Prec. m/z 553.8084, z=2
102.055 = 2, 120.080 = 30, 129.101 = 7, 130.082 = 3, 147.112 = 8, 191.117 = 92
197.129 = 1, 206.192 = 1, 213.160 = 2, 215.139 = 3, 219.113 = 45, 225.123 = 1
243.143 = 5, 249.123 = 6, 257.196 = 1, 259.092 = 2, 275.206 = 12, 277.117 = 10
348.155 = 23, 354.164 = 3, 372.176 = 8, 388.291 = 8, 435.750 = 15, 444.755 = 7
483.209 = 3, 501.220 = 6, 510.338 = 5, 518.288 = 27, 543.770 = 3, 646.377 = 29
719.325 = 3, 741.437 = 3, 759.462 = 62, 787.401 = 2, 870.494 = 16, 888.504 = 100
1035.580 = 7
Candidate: AFEIEELKK, 50%; AFELEELKK, 50%
Measured neutral mass: 1105.602 Da
What each peak is (top candidate): 147.11 (y1), 275.21 (y2), 388.29 (y3), 646.38 (y5), 759.46 (y6), 888.50 (y7), 444.76 (y7 2+), 1035.58 (y8), 518.29 (y8 2+), 219.11 (b2), 348.16 (b3), 719.33 (b6), 129.10 (y1-H2O), 257.20 (y2-H2O), 870.49 (y7-H2O), 435.75 (y7-H2O 2+), 191.12 (a2), 249.12 (int. FE-CO), 259.09 (int. EE), 277.12 (int. FE), 354.16 (int. EIE-H2O), 372.18 (int. EIE), 501.22 (int. EIEE), 102.06 (imm(E)), 120.08 (imm(F))

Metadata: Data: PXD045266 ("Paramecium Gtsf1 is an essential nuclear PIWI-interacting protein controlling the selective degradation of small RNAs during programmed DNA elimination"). Sample origin: Paramecium triaurelia. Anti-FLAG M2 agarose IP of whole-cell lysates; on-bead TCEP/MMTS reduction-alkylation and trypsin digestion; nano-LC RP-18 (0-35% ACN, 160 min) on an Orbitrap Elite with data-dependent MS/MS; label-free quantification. The sample: strain: 51; material: whole cells; time: about 1.5 h before onset of autogamy; extract: anti-FLAG immunoprecipitation. Proteolysis: trypsin. What were the spectra measured on? LTQ Orbitrap Elite.